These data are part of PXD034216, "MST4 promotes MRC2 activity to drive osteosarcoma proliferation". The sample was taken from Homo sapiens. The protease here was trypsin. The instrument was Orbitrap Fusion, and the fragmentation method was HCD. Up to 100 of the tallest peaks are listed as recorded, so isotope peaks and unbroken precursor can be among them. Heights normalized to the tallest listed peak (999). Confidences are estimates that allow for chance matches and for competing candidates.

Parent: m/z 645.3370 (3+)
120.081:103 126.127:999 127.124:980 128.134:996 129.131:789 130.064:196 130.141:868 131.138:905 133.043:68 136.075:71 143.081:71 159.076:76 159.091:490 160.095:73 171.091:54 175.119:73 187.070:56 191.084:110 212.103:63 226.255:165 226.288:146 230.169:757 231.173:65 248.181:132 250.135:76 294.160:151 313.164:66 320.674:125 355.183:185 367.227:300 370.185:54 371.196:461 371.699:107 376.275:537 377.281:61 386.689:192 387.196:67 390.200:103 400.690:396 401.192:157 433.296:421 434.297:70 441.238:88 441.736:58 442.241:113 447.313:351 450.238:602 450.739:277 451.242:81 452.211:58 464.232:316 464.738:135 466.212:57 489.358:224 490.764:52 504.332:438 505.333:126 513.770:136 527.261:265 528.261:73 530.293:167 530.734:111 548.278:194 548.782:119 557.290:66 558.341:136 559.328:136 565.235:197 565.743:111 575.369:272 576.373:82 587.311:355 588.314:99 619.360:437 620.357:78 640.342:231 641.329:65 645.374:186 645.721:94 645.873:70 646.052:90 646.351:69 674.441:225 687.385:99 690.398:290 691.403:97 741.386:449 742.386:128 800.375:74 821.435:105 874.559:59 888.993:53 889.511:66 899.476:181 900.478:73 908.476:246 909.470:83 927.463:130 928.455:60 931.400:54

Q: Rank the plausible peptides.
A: (tmt)-C(cam)HLC(cam)MESIVQAK(tmt) (almost certain, 99%)

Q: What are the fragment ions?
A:
376.275	y(1) +K(tmt)
447.313	y(2) +A
575.369	y(3) +Q
674.441	y(4) +V
874.559	y(6) +SI
390.200	b(1) +(tmt)-C(cam)
527.261	b(2) +H
640.342	b(3) +L
320.674	b(3)(2+)
800.375	b(4) +C(cam)
400.690	b(4)(2+)
931.400	b(5) +M
466.212	b(5)(2+)
530.734	b(6)(2+) +E
558.341	y(3)-17
565.235	b(7)-18(2+)
133.043	immonium C(cam)
230.169	cleaved tag
126.127	reporter
127.124	reporter
128.134	reporter
129.131	reporter
130.141	reporter
131.138	reporter
231.173	cleaved tag 13C
377.281	y(1) 13C
401.192	b(4)(2+) 13C
528.261	b(2) 13C
576.373	y(3) 13C

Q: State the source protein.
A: Ankyrin repeat domain-containing protein 17 (ANKRD17, O75179), residues 1434 to 1445.

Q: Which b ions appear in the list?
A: b1, b2, b3, b4, b5 and b6.

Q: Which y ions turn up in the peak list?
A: y1, y2, y3, y4 and y6.

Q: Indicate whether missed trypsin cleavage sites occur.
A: There are none.